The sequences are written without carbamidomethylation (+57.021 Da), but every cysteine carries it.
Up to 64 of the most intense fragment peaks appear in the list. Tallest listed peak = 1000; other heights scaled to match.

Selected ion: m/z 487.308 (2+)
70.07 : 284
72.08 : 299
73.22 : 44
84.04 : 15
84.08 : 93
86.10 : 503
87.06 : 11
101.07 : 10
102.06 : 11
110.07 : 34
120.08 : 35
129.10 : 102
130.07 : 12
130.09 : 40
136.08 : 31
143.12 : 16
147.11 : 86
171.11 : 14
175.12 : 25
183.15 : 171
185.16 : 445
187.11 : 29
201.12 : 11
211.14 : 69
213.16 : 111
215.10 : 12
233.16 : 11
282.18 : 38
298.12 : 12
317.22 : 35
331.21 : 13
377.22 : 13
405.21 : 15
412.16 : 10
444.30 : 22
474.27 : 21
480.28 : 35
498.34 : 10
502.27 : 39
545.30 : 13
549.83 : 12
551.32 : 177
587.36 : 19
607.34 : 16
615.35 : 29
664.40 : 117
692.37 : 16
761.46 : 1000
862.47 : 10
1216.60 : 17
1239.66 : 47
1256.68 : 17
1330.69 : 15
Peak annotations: 147.11 is y1 +K | 317.22 is y3 +GI | 480.28 is y4 +Y | 551.32 is y5 +A | 664.40 is y6 +L | 761.46 is y7 +P | 213.16 is b2 +LV | 129.10 is y1-H2O | 130.09 is y1-NH3 | 185.16 is a2 | 143.12 is internal GI-CO | 171.11 is internal GI | 183.15 is internal PL-CO | 211.14 is internal PL | 282.18 is internal PLA | 405.21 is internal LAYG | 502.27 is internal PLAYG | 615.35 is internal PLAYGI | 70.07 is Imm-P | 72.08 is Imm-V | 84.08 is Imm-K-NH3 | 86.10 is Imm-L/I | 136.08 is Imm-Y
What it could be: {"LVPLAYGIK": "99%"}
PTMs: none
Monoisotopic mass: 972.6008 Da
Share of listed intensity explained: 87%
Bond coverage: 6 of 8
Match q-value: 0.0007
Protein: Translation elongation factor EF1B beta/delta subunit guanine nucleotide exchange domain-containing protein (NEMVEDRAFT_v1g155941, A8DVB0)
Location: 42-50
Species: Nematostella vectensis
Measured neutral mass: 972.601 Da
Residues whose order the peaks leave open: L1-V2, G7-I8

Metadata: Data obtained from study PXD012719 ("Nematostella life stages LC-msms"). Species sampled: Nematostella vectensis. Digestion was done with trypsin. Run on Q Exactive. Charge deconvolution was applied to those fragments whose charge was readable.